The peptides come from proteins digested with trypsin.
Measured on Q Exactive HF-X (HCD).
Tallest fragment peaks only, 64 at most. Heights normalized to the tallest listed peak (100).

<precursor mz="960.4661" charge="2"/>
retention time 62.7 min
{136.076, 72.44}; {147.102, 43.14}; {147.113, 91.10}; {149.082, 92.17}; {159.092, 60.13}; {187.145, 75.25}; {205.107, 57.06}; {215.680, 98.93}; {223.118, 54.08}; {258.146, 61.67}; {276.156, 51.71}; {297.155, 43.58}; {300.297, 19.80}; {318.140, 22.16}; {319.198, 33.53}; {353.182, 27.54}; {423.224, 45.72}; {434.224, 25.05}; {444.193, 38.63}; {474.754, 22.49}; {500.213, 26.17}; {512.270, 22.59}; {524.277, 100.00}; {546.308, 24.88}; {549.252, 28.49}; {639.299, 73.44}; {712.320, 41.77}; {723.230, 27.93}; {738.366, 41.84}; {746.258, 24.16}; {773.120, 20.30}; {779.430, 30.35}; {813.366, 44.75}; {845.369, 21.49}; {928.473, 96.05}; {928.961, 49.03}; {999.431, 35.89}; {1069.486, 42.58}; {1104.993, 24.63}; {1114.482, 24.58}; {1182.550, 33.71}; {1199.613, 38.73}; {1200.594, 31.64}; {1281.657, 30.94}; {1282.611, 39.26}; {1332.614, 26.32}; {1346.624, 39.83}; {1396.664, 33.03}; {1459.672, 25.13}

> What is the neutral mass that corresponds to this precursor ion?
With 1.00728 as the proton mass, (m/z − 1.00728) × 2 = 1918.918 Da.

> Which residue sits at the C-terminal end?
K = lysine.

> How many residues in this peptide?
It has 16 residues.

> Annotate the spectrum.
mz,ion
147.113,y1
276.156,y2
423.224,y3
524.277,y4
639.299,y5
738.366,y6
1199.613,y10
1346.624,y11
1069.486,b9
1182.550,b10
1281.657,b11
1396.664,b12
258.146,y2-18
444.193,b4-17
928.473,prec-64(2+)

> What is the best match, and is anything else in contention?
KSMNIM[Oxidation]NSFLVDTFEK
Est. probability: 98%

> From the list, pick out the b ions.
b9, b10, b11 and b12.